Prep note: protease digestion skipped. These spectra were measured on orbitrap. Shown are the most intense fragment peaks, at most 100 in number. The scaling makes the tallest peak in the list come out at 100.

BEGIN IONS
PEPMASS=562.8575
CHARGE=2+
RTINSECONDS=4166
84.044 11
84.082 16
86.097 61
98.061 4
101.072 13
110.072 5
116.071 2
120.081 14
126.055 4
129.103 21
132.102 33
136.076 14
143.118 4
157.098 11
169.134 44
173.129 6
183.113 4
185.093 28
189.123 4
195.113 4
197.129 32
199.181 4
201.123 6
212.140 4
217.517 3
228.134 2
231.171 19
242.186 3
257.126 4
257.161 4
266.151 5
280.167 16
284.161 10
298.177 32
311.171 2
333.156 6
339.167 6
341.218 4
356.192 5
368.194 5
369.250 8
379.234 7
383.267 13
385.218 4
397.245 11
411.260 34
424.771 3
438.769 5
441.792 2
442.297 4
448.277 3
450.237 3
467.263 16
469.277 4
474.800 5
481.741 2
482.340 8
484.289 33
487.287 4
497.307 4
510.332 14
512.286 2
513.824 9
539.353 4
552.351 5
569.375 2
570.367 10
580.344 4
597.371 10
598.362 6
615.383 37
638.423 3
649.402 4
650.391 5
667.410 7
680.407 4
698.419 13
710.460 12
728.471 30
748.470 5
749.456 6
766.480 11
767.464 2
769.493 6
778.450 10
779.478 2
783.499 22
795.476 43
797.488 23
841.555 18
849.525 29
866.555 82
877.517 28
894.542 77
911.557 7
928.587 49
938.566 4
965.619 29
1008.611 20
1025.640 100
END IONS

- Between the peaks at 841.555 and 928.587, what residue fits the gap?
  Delta = 87.032; match: serine (S) (residue mass 87.032).

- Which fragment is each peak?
  1025.640 y9, 894.542 b8, 86.097 imm. L/I, 928.587 y8, 169.134 a2, 615.383 y5, 411.260 internal-PSLI, 484.289 internal-KQQV, 132.102 y1, 197.129 b2, 298.177 internal-PSL, 728.471 y6, 877.517 b8-NH3, 185.093 internal-PS, 1008.611 y9-NH3, 231.171 y2, 841.555 y7, 84.082 imm. K-NH3, 280.167 internal-PSL-H2O, 510.332 b5, 101.072 imm. Q, 766.480 b7, 157.098 internal-PS-CO, 397.245 b4, 84.044 imm. Q-NH3, 284.161 b3, 369.250 a4, 667.410 internal-PSLIKQ, 911.557 y8-NH3, 379.234 b4-H2O, 749.456 b7-NH3, 173.129 internal-SL-CO, 201.123 internal-SL, 598.362 y5-NH3, 266.151 b3-H2O, 438.769 b8-H2O++, 356.192 internal-QQV, 748.470 b7-H2O, 497.307 b9++, 539.353 internal-PSLIK, 257.126 internal-QQ, 257.161 internal-KQ, 385.218 internal-KQQ, 183.113 internal-SL-H2O, 341.218 y3-H2O, 487.287 y4, 469.277 y4-H2O, 638.423 b6, 242.186 internal-IK, 228.134 internal-QV

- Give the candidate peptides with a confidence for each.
  VPSLIKQQVL, probability 99%

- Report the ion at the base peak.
  The peak at m/z 1025.640 comes from y9, that is, the last 9 residues (PSLIKQQVL), charge 1+.

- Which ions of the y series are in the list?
  y1, y2, y4, y5, y6, y7, y8 and y9.